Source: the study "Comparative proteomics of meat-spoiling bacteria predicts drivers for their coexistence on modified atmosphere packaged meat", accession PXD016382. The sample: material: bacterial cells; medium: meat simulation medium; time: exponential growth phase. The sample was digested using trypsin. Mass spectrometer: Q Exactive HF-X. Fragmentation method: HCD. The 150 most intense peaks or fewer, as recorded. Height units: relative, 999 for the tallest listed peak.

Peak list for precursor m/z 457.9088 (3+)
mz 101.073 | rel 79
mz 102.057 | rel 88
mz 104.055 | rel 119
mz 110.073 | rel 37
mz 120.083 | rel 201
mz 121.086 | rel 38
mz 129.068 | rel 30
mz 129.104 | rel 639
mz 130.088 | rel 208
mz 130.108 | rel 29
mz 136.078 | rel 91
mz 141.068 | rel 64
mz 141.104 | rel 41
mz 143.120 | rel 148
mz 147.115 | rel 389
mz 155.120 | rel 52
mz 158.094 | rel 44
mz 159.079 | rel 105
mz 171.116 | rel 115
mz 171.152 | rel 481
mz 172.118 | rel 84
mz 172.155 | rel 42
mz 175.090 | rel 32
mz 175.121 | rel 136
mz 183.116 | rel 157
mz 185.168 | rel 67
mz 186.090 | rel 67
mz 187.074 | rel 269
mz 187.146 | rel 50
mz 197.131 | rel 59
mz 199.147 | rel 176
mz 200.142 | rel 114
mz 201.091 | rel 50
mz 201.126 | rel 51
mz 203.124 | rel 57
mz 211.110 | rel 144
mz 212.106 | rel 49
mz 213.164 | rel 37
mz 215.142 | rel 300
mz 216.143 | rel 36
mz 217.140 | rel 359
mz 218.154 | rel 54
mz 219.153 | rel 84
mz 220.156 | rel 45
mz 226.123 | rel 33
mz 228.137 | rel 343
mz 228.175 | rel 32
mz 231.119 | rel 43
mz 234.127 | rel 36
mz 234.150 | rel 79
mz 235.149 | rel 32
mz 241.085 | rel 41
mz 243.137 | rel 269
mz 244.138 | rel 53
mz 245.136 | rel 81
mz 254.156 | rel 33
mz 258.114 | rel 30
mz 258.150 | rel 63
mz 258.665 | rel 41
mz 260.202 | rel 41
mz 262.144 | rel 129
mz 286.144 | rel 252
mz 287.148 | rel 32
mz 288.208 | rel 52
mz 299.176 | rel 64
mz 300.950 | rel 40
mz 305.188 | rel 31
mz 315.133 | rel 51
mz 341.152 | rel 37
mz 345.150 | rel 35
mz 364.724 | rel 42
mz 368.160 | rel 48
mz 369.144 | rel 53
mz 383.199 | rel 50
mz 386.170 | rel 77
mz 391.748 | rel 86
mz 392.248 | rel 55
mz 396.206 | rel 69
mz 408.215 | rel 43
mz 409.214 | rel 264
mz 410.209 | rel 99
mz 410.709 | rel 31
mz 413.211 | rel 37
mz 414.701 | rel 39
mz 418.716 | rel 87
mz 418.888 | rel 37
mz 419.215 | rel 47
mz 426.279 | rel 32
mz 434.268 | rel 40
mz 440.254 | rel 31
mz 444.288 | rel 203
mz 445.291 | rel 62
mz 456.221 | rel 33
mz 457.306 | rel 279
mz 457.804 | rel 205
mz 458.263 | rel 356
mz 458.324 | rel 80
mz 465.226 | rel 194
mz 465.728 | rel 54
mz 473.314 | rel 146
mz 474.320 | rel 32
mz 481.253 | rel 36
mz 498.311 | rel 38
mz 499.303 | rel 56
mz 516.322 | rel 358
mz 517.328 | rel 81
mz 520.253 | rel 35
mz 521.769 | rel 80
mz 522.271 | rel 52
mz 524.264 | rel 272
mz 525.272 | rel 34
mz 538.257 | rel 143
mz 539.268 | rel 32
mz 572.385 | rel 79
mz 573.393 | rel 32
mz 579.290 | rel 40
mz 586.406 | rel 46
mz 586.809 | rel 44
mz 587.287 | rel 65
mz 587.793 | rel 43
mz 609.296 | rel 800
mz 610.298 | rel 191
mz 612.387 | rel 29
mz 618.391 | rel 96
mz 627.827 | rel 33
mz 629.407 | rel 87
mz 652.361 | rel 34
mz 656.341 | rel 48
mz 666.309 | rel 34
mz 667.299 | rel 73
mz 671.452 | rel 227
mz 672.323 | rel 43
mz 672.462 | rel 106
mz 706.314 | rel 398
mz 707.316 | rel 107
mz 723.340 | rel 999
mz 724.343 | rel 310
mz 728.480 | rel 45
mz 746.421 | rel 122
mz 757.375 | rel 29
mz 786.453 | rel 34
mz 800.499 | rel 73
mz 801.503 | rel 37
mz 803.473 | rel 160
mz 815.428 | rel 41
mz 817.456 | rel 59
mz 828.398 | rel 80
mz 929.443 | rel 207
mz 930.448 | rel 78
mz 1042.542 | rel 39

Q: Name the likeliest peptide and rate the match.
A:
* VVMITGDHEATAK: almost certain

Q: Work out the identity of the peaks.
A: 102.057 is imm(E), 104.055 is imm(M), 110.073 is imm(H), 129.104 is y1-H2O, 130.088 is y1-NH3, 130.108 is y1-H2O isotope, 147.115 is y1, 171.152 is a2, 172.155 is a2 isotope, 199.147 is b2, 200.142 is y2-H2O, 201.126 is y2-NH3, 218.154 is y2, 414.701 is y8++, 456.221 is y9-H2O++, 465.226 is y9++, 465.728 is y9++ isotope, 521.769 is y10++, 522.271 is y10++ isotope, 587.287 is y11++, 587.793 is y11++ isotope, 656.341 is y6, 828.398 is y8, 929.443 is y9, 930.448 is y9 isotope

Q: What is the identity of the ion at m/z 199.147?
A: At m/z 199.147 the ion is b2, which denotes the first 2 residues (VV), charge 1+.

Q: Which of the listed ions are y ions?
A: y1, y2, y6, y8, y9, y10 and y11.